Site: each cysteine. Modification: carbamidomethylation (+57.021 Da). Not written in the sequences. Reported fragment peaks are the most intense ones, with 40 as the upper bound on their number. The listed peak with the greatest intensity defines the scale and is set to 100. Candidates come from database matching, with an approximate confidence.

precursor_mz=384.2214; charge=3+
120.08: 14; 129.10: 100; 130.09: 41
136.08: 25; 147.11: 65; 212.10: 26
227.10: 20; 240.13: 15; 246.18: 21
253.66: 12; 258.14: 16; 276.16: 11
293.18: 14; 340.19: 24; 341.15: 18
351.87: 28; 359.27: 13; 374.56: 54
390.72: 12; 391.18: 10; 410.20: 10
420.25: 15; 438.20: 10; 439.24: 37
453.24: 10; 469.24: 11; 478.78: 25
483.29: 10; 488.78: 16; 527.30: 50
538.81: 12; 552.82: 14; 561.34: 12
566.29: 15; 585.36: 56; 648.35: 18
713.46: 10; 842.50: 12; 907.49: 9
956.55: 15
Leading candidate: PPNEKPEIVK
Certainty: 99%
Formula: C52H87N13O16; Precursor error: +2.6 ppm; Share of listed intensity explained: 60%; Protein match: 40S ribosomal protein S15 (LOC113503424, A0A7E5WKH2); Species: Trichoplusia ni; Precursor neutral mass: 1149.642 Da; Peptide ends: one end was not made by the enzyme; Order not shown by the fragments: P6-E7
Marked peaks:
120.08: 14 ?; 129.10: 100 y1-H2O+; 130.09: 41 y1-NH3+
136.08: 25 ?; 147.11: 65 y1+; 212.10: 26 ?
227.10: 20 ?; 240.13: 15 ?; 246.18: 21 y2+
253.66: 12 ?; 258.14: 16 ?; 276.16: 11 ?
293.18: 14 y5++; 340.19: 24 PEI internal; 341.15: 18 PNE internal
351.87: 28 y9+++; 359.27: 13 y3+; 374.56: 54 ?
390.72: 12 ?; 391.18: 10 ?; 410.20: 10 a4+
420.25: 15 ?; 438.20: 10 b4+; 439.24: 37 ?
453.24: 10 b8++; 469.24: 11 PNEK internal; 478.78: 25 y8++
483.29: 10 ?; 488.78: 16 ?; 527.30: 50 y9++
538.81: 12 ?; 552.82: 14 ?; 561.34: 12 ?
566.29: 15 b5+; 585.36: 56 y5+; 648.35: 18 ?
713.46: 10 y6+; 842.50: 12 y7+; 907.49: 9 ?
956.55: 15 y8+

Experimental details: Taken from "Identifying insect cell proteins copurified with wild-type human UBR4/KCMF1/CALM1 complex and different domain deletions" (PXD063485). Biological source: Trichoplusia ni. Complexes overexpressed in High Five cells, purified by HisTrap and size-exclusion chromatography; in-solution urea denaturation, DTT/IAA, digestion with trypsin, LysC or AspN (semi-specific N-terminal search); Orbitrap Exploris 480. Proteolytic enzyme: trypsin. The fragmentation method was HCD, and the measurements were made on Orbitrap Exploris 480.